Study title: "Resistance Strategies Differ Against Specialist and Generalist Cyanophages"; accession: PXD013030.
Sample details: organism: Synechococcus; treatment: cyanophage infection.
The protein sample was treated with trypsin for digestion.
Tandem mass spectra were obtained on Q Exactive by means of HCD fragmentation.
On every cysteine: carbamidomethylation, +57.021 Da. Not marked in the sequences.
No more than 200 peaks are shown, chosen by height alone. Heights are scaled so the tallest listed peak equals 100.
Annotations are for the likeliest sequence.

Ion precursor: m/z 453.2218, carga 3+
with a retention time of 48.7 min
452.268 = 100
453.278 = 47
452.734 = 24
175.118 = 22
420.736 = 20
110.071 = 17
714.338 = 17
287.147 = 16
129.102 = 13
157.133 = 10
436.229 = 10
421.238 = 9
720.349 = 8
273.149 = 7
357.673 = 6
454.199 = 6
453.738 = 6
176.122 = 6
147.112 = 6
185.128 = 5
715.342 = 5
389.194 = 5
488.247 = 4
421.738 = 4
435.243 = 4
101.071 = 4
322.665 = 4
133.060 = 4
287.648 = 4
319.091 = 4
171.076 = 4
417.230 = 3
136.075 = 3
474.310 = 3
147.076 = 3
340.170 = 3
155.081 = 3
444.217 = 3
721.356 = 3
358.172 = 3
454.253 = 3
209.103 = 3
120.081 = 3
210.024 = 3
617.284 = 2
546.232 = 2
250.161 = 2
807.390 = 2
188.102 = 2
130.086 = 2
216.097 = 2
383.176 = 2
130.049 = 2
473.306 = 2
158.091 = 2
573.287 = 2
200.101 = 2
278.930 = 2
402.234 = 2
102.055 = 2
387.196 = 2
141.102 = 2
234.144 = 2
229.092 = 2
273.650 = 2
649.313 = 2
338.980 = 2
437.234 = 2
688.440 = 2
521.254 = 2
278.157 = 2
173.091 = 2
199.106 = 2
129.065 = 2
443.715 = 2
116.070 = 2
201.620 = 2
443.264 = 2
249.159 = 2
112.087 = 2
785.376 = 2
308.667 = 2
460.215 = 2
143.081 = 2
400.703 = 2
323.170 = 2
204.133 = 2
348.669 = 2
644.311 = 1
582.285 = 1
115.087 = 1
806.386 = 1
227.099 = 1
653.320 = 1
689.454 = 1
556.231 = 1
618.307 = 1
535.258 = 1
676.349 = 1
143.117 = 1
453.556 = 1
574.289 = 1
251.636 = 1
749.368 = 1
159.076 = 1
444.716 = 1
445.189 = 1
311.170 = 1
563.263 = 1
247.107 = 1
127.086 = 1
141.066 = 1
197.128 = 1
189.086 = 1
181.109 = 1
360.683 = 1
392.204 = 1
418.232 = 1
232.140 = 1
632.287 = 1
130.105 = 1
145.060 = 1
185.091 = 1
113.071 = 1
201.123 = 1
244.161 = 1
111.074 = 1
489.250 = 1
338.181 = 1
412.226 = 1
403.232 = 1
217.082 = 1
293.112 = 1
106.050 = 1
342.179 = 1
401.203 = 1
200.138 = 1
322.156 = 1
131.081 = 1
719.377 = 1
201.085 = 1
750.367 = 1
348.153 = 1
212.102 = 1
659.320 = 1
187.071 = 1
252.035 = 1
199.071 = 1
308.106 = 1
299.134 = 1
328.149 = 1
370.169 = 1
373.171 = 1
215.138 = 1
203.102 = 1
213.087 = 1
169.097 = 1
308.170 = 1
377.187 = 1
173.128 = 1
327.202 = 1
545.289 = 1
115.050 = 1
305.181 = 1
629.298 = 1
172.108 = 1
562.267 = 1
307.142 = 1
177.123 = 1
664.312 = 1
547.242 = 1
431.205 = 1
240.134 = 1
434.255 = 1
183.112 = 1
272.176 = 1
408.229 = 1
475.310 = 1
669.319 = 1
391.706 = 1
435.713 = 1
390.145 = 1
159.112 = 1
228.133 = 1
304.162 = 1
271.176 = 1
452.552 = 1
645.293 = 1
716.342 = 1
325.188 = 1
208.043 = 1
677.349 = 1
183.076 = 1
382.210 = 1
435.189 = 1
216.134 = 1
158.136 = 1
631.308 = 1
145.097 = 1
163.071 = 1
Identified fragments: y1 at 175.118, y3 at 387.196, y4 at 488.247, y5 at 617.284, y6 at 714.338, y6²⁺ at 357.673, y7 at 785.376, b2 at 209.103, b3 at 308.170, b4 at 436.229, b5 at 573.287, b5²⁺ at 287.147, b6²⁺ at 322.665, b8²⁺ at 435.713, y1-NH3 at 158.091, y3-NH3 at 370.169, y6-H2O²⁺ at 348.669, a2 at 181.109, a5 at 545.289, int PET at 328.149, immonium Q at 101.071, immonium E at 102.055, immonium H at 110.071, immonium R-NH3 at 112.087, immonium H M+1 at 111.074, y1 M+1 at 176.122, b5²⁺ M+1 at 287.648, b6²⁺ M+1 at 323.170, y6²⁺ M+1 at 358.172, b4 M+1 at 437.234, y4 M+1 at 489.250, b5 M+1 at 574.289, y6 M+1 at 715.342, y6 M+2 at 716.342
First choice: HAVQHAPETPDR
How sure: probable
PTMs: none
Chemical formula: C57H88N20O19
Explained intensity: 23%
Backbone bonds with an ion: 9 of 11
Measured neutral mass: 1356.644 Da
Stretches of unproven order: H1-A2, P10-D11